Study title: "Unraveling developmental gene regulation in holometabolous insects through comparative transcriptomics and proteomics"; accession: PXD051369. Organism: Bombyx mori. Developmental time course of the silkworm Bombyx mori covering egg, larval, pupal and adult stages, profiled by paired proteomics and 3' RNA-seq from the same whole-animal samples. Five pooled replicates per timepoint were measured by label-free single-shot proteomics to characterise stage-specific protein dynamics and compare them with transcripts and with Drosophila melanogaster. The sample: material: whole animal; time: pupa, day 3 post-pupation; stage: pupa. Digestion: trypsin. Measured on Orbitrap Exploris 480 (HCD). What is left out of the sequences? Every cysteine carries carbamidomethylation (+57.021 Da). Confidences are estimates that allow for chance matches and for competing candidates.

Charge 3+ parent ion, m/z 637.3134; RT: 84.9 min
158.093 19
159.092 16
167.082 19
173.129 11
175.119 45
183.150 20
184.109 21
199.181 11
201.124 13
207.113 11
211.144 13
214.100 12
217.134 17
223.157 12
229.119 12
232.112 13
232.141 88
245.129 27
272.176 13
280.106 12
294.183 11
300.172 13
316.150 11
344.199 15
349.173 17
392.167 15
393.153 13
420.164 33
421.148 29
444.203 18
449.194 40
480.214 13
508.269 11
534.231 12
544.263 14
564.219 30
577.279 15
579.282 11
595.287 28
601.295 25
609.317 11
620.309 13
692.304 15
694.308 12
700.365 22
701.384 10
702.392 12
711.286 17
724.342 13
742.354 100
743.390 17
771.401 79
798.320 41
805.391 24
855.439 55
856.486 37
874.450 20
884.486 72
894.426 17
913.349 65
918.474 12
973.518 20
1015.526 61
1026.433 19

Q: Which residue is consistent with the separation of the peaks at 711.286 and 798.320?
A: With a residue mass of 87.032, serine (S) matches the gap of 87.034.

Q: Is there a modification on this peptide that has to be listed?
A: Nope.

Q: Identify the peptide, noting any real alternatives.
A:
* LSREDVALIDSFDCGGR: 0.90

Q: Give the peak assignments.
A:
158.09 → y1-NH3
173.13 → a2
175.12 → y1
201.12 → b2
232.14 → y2
316.15 → int. IDS
449.19 → y4
564.22 → y5
601.30 → b5
700.37 → b6
711.29 → y6
771.40 → b7
798.32 → y7
856.49 → a8
884.49 → b8
913.35 → y8
1026.43 → y9

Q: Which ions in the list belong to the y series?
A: y1, y2, y4, y5, y6, y7, y8 and y9.

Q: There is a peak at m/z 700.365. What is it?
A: m/z 700.365 corresponds to b6, i.e. the first 6 residues (LSREDV), charge 1+.

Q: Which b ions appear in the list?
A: b2, b5, b6, b7 and b8.

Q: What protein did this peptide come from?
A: NADP-dependent oxidoreductase domain-containing protein (A0A8R1WGC2), residues 282 to 298 (not unique: other genes encoding it, 1).